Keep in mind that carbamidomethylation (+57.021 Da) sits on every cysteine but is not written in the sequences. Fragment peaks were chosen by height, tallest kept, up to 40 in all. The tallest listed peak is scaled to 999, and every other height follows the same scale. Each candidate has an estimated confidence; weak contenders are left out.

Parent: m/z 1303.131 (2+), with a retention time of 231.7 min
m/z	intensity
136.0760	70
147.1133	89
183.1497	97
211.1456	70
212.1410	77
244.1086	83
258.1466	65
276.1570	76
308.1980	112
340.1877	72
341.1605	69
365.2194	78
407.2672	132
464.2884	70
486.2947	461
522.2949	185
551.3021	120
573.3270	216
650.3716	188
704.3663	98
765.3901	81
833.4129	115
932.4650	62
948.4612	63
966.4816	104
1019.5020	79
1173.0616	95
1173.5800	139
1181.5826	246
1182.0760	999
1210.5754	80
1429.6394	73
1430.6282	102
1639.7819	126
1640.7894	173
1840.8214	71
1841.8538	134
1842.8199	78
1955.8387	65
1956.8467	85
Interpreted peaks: 147.11 [y1], 276.16 [y2], 486.29 [y4], 573.33 [y5], 704.37 [y6], 833.41 [y7], 932.47 [y8], 1019.50 [y9], 1429.64 [y12], 1639.78 [y14], 1840.82 [y17], 1955.84 [y18], 1181.58 [y22(2+)], 244.11 [b2], 341.16 [b3], 551.30 [b5], 650.37 [b6], 765.39 [b7], 966.48 [b10], 258.15 [y2-H2O], 1173.06 [y22-NH3(2+)], 948.46 [b10-H2O], 183.15 [internal-PL-CO], 211.15 [internal-PL], 308.20 [internal-PPL], 340.19 [internal-PIE], 365.22 [internal-GPPL], 407.27 [internal-PPLV], 522.29 [internal-PPLVD], 136.08 [immonium Y], 1640.79 [y14 isotope], 1956.85 [y18 isotope]
Leading candidate: WGPPLVDGGSPISCYSVEMSPIEK (99%)
Modified residues: only the fixed ones; Intensity explained: 69%; Bond coverage: 15 of 23; Taxon: Homo sapiens; Precursor neutral mass: 2604.247 Da

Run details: The sample under study is from Homo sapiens. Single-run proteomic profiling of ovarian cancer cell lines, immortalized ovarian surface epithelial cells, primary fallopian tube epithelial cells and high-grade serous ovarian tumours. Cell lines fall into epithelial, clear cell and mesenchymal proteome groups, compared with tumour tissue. Conditions of this sample: material: cell line; strain: A2780. Proteins were subjected to digestion with trypsin. Fragmentation | HCD.